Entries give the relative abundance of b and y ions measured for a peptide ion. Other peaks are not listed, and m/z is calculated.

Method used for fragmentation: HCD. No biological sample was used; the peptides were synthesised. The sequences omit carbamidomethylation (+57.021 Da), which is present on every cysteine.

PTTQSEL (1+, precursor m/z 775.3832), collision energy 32
```
[199.11, 78%] <b2>
[300.16, 42%] <b3>
[348.18, 25%] <y3>
[428.21, 100%] <b4>
[476.24, 26%] <y4>
[515.25, 56%] <b5>
[577.28, 19%] <y5>
[644.29, 58%] <b6>
```

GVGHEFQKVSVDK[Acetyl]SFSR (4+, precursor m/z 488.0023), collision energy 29
```
[157.10, 7%] <b2>
[175.12, 11%] <y1>
[205.11, 5%] <y3 2+>
[248.63, 2%] <y4 2+>
[262.15, 37%] <y2>
[333.68, 7%] <y5 2+>
[351.18, 6%] <b4>
[409.22, 66%] <y3>
[442.22, 4%] <b8 2+>
[480.22, 8%] <b5>
[491.76, 14%] <b9 2+>
[496.25, 100%] <y4>
[535.27, 13%] <b10 2+>
[584.81, 9%] <b11 2+>
[592.30, 10%] <b16 3+>
[598.30, 8%] <y15 3+>
[627.29, 5%] <b6>
[642.32, 30%] <b12 2+>
[666.36, 8%] <y5>
[727.38, 7%] <b13 2+>
[755.35, 12%] <b7>
[781.38, 4%] <y6>
[883.44, 5%] <b8>
[967.48, 2%] <y8>
[982.51, 4%] <b9>
[1069.54, 2%] <b10>
```

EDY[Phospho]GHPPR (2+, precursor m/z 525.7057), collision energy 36
```
[175.12, 27%] <y1>
[245.08, 2%] <b2>
[253.65, 5%] <y4 2+>
[272.17, 18%] <y2>
[369.22, 100%] <y3>
[403.67, 8%] <y6 2+>
[461.18, 5%] <y7 2+>
[506.28, 5%] <y4>
[545.13, 2%] <b4>
[563.30, 8%] <y5>
[682.19, 3%] <b5>
[806.33, 2%] <y6>
```

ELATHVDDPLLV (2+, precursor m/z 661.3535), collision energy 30
```
[118.09, 7%] <y1>
[231.17, 59%] <y2>
[243.13, 5%] <b2>
[441.20, 5%] <b8 2+>
[441.31, 3%] <y4>
[489.73, 30%] <b9 2+>
[546.27, 8%] <b10 2+>
[552.28, 5%] <b5>
[602.81, 4%] <b11 2+>
[651.35, 12%] <b6>
[766.37, 7%] <b7>
[881.40, 53%] <b8>
[978.45, 33%] <b9>
[1091.54, 100%] <b10>
[1204.62, 5%] <b11>
```

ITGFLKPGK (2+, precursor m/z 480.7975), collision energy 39
```
[147.11, 9%] <y1>
[204.13, 15%] <y2>
[215.14, 18%] <b2>
[272.16, 1%] <b3>
[301.19, 100%] <y3>
[345.22, 5%] <y6 2+>
[373.73, 5%] <y7 2+>
[419.23, 11%] <b4>
[424.26, 3%] <y8 2+>
[429.28, 27%] <y4>
[542.37, 13%] <y5>
[689.43, 6%] <y6>
[746.46, 18%] <y7>
[847.50, 12%] <y8>
```